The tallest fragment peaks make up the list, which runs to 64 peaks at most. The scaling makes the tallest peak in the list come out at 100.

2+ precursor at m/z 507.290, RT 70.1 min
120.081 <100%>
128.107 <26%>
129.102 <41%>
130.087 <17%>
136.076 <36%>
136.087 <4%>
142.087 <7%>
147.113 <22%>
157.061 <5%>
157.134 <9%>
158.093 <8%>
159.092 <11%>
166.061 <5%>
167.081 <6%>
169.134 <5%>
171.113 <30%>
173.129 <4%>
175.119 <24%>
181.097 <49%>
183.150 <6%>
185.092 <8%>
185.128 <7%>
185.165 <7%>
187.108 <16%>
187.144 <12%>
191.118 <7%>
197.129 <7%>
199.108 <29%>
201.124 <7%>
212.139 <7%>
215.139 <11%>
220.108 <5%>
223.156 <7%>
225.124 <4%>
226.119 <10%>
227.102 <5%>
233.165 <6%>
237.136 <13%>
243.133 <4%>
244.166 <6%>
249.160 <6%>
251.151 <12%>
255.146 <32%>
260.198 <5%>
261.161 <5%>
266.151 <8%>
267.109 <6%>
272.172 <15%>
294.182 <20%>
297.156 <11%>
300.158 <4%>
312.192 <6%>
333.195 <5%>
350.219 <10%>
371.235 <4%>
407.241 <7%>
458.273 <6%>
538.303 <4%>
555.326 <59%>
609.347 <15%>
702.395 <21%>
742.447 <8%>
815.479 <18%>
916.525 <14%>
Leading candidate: PTLFPSVPR
P(correct): 0.90
Close rivals: none found
Modified residues: none
Molecular formula: C48H76N12O12
Calculated mass: 1012.5706 Da
Explained intensity: 57%
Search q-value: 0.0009
From protein: AMP-binding enzyme family protein (TDE_1742, Q73LX0)
Position in protein: 279-287
Protein's organism: Treponema denticola
Peptide ends: one end was not made by the enzyme
Order taken from the database: S6-V7
Identified fragments:
120.081	imm. F
158.093	y1-NH3
167.081	internal PS-H2O
169.134	internal VP-CO
171.113	a2
175.119	y1
181.097	b2-H2O
185.092	internal PS
187.108	internal SV
187.144	internal TL-CO
197.129	internal VP
199.108	b2
215.139	internal TL
233.165	internal LF-CO
255.146	y2-NH3
261.161	internal LF
272.172	y2
294.182	b3-H2O
312.192	b3
458.273	y4
538.303	b5-H2O
555.326	y5
702.395	y6
815.479	y7
916.525	y8

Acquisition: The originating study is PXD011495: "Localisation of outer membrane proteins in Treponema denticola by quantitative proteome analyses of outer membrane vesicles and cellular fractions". The sample comes from Treponema denticola ATCC 35405. Conditions of this sample: strain: ATCC 35405. Digestion protease: trypsin. Instrument used: Q Exactive. Fragmentation used: HCD.